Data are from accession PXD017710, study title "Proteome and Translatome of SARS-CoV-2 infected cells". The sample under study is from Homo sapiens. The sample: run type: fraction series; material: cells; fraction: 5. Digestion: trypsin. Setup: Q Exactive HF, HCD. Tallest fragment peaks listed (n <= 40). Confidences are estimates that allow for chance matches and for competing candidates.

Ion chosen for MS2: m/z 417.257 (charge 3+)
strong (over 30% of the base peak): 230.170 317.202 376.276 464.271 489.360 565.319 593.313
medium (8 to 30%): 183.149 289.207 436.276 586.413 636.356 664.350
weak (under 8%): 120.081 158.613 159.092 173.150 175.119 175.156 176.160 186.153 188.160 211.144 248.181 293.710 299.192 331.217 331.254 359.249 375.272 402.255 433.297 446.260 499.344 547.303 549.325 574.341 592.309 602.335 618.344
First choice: (tmt)-SFEAPIK(tmt)
Match probability: 0.99
PTMs: a TMT 6/10/11-plex tag on the N-terminus and a TMT 6/10/11-plex tag on K7; Explained intensity: 89%; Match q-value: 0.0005; Species: Homo sapiens; Measured neutral mass: 1248.749 Da; Order not fixed by the main ion series: none
Fragment assignments:
y1	376.276
y2	489.360
y3	586.413
y3^2	293.710
b1	317.202
b2	464.271
b3	593.313
b4	664.350
y1-NH3	359.249
b2-H2O	446.260
a1	289.207
a2	436.276
a3	565.319
a4	636.356
internal-PI-CO	183.149
internal-PI	211.144
imm(F)	120.081
whole tag	230.170